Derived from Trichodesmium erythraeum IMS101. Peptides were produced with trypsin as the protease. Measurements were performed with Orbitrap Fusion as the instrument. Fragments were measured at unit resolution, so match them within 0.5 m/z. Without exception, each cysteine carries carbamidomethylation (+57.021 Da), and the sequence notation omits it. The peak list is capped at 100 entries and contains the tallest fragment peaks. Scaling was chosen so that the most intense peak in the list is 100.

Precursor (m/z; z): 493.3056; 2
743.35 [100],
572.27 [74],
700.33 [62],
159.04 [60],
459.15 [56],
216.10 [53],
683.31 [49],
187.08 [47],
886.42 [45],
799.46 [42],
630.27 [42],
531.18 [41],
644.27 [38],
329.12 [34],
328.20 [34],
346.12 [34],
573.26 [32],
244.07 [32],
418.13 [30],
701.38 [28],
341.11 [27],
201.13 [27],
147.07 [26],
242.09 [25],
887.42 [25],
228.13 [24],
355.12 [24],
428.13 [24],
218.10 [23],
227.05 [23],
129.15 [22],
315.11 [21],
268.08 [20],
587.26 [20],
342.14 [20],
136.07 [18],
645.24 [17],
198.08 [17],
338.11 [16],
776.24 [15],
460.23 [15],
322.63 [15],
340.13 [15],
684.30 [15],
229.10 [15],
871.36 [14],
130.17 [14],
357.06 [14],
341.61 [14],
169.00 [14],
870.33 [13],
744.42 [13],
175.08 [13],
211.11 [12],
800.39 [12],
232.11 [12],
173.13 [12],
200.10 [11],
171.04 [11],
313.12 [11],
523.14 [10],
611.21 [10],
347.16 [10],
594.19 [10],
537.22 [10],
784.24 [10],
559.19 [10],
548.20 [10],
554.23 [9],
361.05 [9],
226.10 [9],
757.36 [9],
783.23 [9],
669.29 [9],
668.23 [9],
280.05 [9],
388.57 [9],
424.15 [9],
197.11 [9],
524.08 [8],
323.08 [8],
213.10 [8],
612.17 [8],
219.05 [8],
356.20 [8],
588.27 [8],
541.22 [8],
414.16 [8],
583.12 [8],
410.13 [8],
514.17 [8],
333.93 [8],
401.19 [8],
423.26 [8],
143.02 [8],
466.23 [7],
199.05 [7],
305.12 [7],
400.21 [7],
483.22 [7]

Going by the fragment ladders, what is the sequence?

The precursor has m/z 493.3056 and charge 2+, which gives a neutral mass of 984.597 Da.

y ladder, starting at 19.018 for water plus a proton, read from the C-terminus:
y1 147.07: +128.05 = K/Q
y2 218.10: +71.03 = A
y3 346.12: +128.02 = K/Q
y4 459.15: +113.03 = L/I
y5 572.27: +113.12 = L/I
y6 700.33: +128.06 = K/Q
y7 799.46: +99.13 = V
y8 886.42: +86.96 = S
Going from the last y ion to the whole peptide (MH+): 99.18 = V

Start at 1.007 (a proton) and follow the b series from the N-terminus:
b 187.08: +186.07 = a gap that fits W, or A + D, or E + G, or S + V (order open)
b 414.16: +227.08 = a gap that fits A + R, or K/Q + V, or L/I + N (order open)

The peptide comes out as VSVQLIQAK, calculated mass 984.597 Da. These steps cannot tell L from I or K from Q.

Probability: 0.99
Annotated peaks:
- y5, 572.27
- y6, 700.33
- a2, 159.04
- y4, 459.15
- b2, 187.08
- y8, 886.42
- y7, 799.46
- y3-H2O, 328.20
- y3, 346.12
- y5 13C, 573.26
- y6 13C, 701.38
- y1, 147.07
- y8 13C, 887.42
- y2, 218.10
- b3-H2O, 268.08
- y4 13C, 460.23
- b2-H2O, 169.00
- y7 13C, 800.39
- y2-H2O, 200.10
- b4, 414.16
- y7 2+, 400.21